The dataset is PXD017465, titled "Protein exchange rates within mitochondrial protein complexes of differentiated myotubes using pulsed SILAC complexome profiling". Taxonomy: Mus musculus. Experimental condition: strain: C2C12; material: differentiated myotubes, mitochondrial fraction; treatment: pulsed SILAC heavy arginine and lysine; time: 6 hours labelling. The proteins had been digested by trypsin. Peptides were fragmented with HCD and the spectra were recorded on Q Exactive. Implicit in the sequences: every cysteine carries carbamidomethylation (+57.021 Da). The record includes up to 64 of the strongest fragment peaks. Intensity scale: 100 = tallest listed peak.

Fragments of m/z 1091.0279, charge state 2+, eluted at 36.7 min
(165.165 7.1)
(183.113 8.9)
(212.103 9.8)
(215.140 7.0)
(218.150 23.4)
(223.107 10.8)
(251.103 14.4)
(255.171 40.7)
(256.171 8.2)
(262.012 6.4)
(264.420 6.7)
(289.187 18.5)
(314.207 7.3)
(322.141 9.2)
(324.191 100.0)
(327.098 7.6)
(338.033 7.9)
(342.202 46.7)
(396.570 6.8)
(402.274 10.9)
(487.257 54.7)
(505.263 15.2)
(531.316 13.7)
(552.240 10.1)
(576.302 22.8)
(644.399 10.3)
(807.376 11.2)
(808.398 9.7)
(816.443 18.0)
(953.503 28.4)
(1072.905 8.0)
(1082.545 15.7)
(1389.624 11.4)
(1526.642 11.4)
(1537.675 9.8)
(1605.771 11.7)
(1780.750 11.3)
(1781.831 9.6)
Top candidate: [+27.9949]-LLSYASYCIEHGDLELAAK
Confidence: strong
PTMs: formylation on the N-terminus; Formula: C97H149N23O32S; Mass error: -2.2 ppm; Matched intensity: 77%; Organism: Mus musculus; Measured neutral mass: 2180.041 Da; Stretches of unproven order: L1-L2, S6-I9, G12-D13, A18-K19
Marked peaks: y2 = 218.15 | internal SY-CO = 223.11 | internal SY = 251.10 | b2 = 255.17 | y3 = 289.19 | a3 = 314.21 | internal SYA = 322.14 | b3-H2O = 324.19 | b3 = 342.20 | y4 = 402.27 | b4-H2O = 487.26 | b4 = 505.26 | y5 = 531.32 | b5 = 576.30 | y6 = 644.40 | b7-H2O = 808.40 | y8 = 816.44 | y9 = 953.50 | y10 = 1082.55 | b13 = 1537.68 | y14 = 1605.77